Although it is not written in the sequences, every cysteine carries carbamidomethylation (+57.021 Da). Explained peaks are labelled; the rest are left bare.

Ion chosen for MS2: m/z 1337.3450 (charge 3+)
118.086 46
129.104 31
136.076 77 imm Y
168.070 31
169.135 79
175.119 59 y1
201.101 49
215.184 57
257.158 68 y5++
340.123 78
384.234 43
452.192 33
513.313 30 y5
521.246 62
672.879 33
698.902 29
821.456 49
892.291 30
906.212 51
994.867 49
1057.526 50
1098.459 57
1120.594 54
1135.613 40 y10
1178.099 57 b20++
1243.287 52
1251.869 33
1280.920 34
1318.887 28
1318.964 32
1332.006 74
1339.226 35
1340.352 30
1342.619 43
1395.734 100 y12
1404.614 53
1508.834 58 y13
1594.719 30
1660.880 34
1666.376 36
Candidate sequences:
- YPSYGLNYYQQKPVALINNQFLPYPYYAKPAAVR - possible
Neutral mass: 4009.013 Da

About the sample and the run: Sample origin: Equus caballus. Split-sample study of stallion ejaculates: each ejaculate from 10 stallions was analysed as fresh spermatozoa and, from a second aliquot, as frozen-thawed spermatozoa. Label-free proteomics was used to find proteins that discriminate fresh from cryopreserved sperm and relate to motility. Sample conditions: material: spermatozoa; method: reversed-phase UHPLC, positive ESI, Q-TOF, auto MS/MS, label-free. Protease used: trypsin. MS/MS fragmentation: CID.